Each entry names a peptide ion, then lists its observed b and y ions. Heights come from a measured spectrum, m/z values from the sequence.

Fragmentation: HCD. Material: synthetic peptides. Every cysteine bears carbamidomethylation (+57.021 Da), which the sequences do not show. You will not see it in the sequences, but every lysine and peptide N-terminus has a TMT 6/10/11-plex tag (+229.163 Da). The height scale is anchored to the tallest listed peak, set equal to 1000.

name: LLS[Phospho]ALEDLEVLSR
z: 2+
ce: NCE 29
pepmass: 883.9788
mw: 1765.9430
x: [716.430, 343.254, 456.338, 1144.621, 474.303, 175.119, 1051.527, 831.457, 960.500, 807.458, 1073.584, 375.235, 1293.654, 262.151, 603.346, 936.500, 1311.619, 623.337, 1164.611, 1392.723]
int: [1000, 840, 690, 660, 350, 330, 320, 290, 250, 220, 220, 200, 190, 160, 120, 110, 110, 70, 70, 70]
ion: ["y6", "b1", "b2", "y10", "y4", "y1", "b7", "y7", "y8", "b5", "y9", "y3", "b9", "y2", "y5", "b6", "y11", "b3", "b8", "b10"]

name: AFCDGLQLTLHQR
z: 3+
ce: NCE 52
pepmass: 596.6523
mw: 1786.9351
x: [301.207, 448.276, 723.333, 175.119, 780.355, 303.178, 440.236, 608.306, 654.368, 553.320, 220.622, 767.452, 893.439, 277.164, 895.511]
int: [1000, 590, 580, 390, 350, 220, 190, 160, 140, 100, 80, 50, 30, 20, 20]
ion: ["b1", "b2", "b4", "y1", "b5", "y2", "y3", "b3", "y5", "y4", "y3++", "y6", "b6", "y4++", "y7"]

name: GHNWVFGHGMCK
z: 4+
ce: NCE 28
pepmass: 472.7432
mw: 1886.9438
x: [533.262, 582.799, 362.690, 536.306, 724.373, 269.650, 424.251, 538.294, 431.217, 459.728, 675.836, 376.276, 407.875, 388.867, 667.347, 212.629, 268.657, 412.224, 514.269, 611.309, 676.830, 287.192, 918.449, 1027.531, 334.177, 732.858, 485.758, 1065.517]
int: [1000, 780, 530, 510, 450, 430, 430, 420, 340, 210, 200, 190, 180, 140, 140, 110, 100, 90, 90, 70, 60, 50, 50, 40, 30, 30, 20, 20]
ion: ["y7++", "b8++", "b4++", "y2", "b4", "b3++", "b2", "b3", "y5++", "y6++", "y9++", "y1", "b9+++", "y8+++", "y3", "b2++", "y2++", "b5++", "b7++", "b9++", "b10++", "b1", "y6", "b7", "y3++", "y10++", "b6++", "y7"]

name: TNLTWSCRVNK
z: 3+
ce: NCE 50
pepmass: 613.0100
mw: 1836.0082
x: [445.261, 558.345, 376.276, 659.393, 331.218, 490.319, 589.387, 845.472, 731.377, 932.504, 624.821]
int: [1000, 470, 360, 360, 340, 340, 180, 50, 30, 30, 20]
ion: ["b2", "b3", "y1", "b4", "b1", "y2", "y3", "b5", "b10++", "b6", "b8++"]

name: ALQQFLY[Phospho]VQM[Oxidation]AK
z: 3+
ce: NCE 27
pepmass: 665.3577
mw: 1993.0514
x: [447.313, 594.348, 817.477, 722.407, 670.409, 376.276, 930.561, 1173.591, 361.707, 821.475, 1064.505, 411.241, 1272.659, 542.350, 589.298, 297.678, 532.756, 662.832, 414.291]
int: [1000, 905, 893, 858, 738, 726, 536, 393, 369, 333, 250, 238, 202, 179, 167, 143, 83, 83, 48]
ion: ["y2", "y3", "b5", "y4", "b4", "y1", "b6", "b7", "y4++", "y5", "y6", "y5++", "b8", "b3", "y7++", "y3++", "y6++", "y8++", "b2"]

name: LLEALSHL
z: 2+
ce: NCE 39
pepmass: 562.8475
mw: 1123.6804
x: [656.418, 769.502, 269.161, 856.534, 585.381, 343.254, 356.193, 456.338, 497.300, 469.277, 540.314, 782.441]
int: [1000, 650, 620, 600, 580, 260, 200, 200, 60, 20, 20, 20]
ion: ["b4", "b5", "y2", "b6", "b3", "b1", "y3", "b2", "b7++", "y4", "y5", "y7"]

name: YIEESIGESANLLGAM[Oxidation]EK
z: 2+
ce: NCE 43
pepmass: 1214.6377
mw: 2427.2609
x: [393.234, 851.435, 764.403, 635.360, 376.276, 506.318, 505.318, 964.519, 1021.540, 1150.583, 1422.695, 1237.615, 1308.652, 780.412, 1535.779, 652.354]
int: [1000, 510, 500, 480, 470, 430, 250, 160, 150, 120, 100, 70, 40, 30, 30, 20]
ion: ["b1", "b5", "b4", "b3", "y1", "b2", "y2", "b6", "b7", "b8", "b11", "b9", "b10", "y5", "b12", "y3"]

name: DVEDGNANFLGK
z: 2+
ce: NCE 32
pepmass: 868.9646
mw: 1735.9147
x: [688.335, 433.297, 345.197, 1049.594, 546.381, 573.308, 376.276, 444.266, 693.450, 807.493, 859.399, 1044.479, 1191.548, 930.437, 1164.621, 1304.632, 878.530, 1293.664, 1392.732, 745.357, 992.573, 1361.653]
int: [1000, 720, 580, 540, 330, 320, 280, 280, 210, 210, 200, 190, 180, 160, 150, 140, 130, 120, 100, 90, 50, 50]
ion: ["b4", "y2", "b1", "y8", "y3", "b3", "y1", "b2", "y4", "y5", "b6", "b8", "b9", "b7", "y9", "b10", "y6", "y10", "y11", "b5", "y7", "b11"]

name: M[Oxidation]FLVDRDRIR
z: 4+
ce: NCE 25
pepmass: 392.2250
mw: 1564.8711
x: [239.149, 222.656, 524.274, 465.267, 377.206, 561.794, 426.899, 175.119, 397.232, 415.733, 851.453, 358.220, 521.809, 637.358, 288.203, 310.514, 348.209, 464.594, 277.491, 595.344, 280.169]
int: [1000, 400, 340, 300, 210, 130, 120, 110, 90, 80, 70, 50, 50, 50, 40, 40, 40, 30, 20, 20, 10]
ion: ["y5+++", "y3++", "b2", "y7++", "b1", "b7++", "b8+++", "y1", "y9+++", "y6++", "b5", "y5++", "y8++", "b3", "y2", "y7+++", "y8+++", "b9+++", "y6+++", "y9++", "y4++"]

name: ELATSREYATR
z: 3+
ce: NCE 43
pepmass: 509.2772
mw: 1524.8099
x: [175.119, 472.297, 359.213, 543.334, 510.267, 639.310, 347.204, 584.309, 508.782, 590.314, 644.382, 625.833, 276.167, 444.261, 676.356, 527.767, 441.725, 731.414, 398.209, 492.249]
int: [1000, 700, 630, 610, 520, 350, 330, 290, 270, 240, 180, 170, 140, 140, 140, 80, 70, 60, 50, 50]
ion: ["y1", "b2", "b1", "b3", "y4", "y5", "y3", "y10++", "b7++", "b8++", "b4", "b9++", "y2", "b6++", "b10++", "y9++", "y7++", "b5", "y6++", "y8++"]

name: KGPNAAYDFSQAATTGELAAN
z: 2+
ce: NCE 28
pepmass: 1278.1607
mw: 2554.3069
x: [1176.615, 1141.097, 1084.555, 1212.134, 890.475, 940.999, 854.957, 1275.710, 991.523, 587.428, 1020.034, 819.438, 776.378, 997.620, 1160.683, 1422.778, 675.331, 388.219, 847.416, 926.582, 1637.869, 1708.906, 204.098, 574.283, 644.450, 918.453, 1509.810, 1779.943, 275.135, 755.409, 1280.612, 517.262, 1133.543, 133.061, 1046.511, 1880.991]
int: [1000, 950, 870, 750, 330, 270, 260, 230, 220, 130, 120, 110, 90, 90, 90, 70, 60, 50, 50, 50, 50, 50, 40, 40, 40, 40, 40, 40, 30, 30, 30, 20, 20, 10, 10, 10]
ion: ["b19++", "b18++", "b17++", "b20++", "b13++", "b14++", "b12++", "b8", "b15++", "b1", "b16++", "b11++", "y8", "b6", "b7", "b9", "y7", "y4", "y9", "b5", "b11", "b12", "y2", "y6", "b2", "y10", "b10", "b13", "y3", "b10++", "y13", "y5", "y12", "y1", "y11", "b14"]

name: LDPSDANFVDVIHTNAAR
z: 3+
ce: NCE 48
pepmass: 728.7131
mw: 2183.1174
x: [458.281, 757.393, 175.119, 343.254, 942.473, 532.284, 828.430, 669.343, 431.236, 642.366, 782.427, 881.495, 996.522, 317.193, 555.334, 246.156, 335.175, 1095.591, 1089.541]
int: [1000, 530, 170, 170, 160, 150, 130, 120, 60, 60, 60, 60, 60, 40, 40, 30, 20, 20, 10]
ion: ["b2", "b5", "y1", "b1", "b7", "y5", "b6", "y6", "y4", "b4", "y7", "y8", "y9", "y3", "b3", "y2", "y6++", "y10", "b8"]